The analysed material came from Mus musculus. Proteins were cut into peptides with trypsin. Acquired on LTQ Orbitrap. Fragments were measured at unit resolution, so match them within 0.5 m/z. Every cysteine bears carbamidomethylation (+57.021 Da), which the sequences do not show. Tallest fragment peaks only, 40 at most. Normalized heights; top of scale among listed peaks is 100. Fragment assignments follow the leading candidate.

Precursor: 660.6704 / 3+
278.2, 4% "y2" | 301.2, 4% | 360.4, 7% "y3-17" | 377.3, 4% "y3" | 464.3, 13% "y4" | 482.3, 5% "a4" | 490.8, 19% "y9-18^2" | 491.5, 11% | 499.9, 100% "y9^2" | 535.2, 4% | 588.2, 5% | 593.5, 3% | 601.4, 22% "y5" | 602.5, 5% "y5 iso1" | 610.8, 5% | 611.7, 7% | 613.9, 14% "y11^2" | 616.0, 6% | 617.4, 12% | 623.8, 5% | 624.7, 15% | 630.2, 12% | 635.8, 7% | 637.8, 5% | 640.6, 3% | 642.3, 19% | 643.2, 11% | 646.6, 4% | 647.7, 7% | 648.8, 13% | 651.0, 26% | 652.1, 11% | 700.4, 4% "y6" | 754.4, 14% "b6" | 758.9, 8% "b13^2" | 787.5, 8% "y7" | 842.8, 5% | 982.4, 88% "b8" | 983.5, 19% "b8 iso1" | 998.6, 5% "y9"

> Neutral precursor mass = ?
1978.989 Da, found by subtracting 1.00728 from the m/z and multiplying the difference by 3.

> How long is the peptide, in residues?
17 amino acid residues.

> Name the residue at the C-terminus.
R (arginine).

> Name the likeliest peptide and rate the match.
FR(+6.02)AEEDIDPNSVHSVPR(+6.02)
Assignment confidence: 99%

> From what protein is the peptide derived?
Fibulin-2 (Fbln2, P37889), residues 405 to 421.

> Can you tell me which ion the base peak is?
mz=499.9; ion=y9^2; description=the last 9 residues (PNSVHSVPR), charge 2+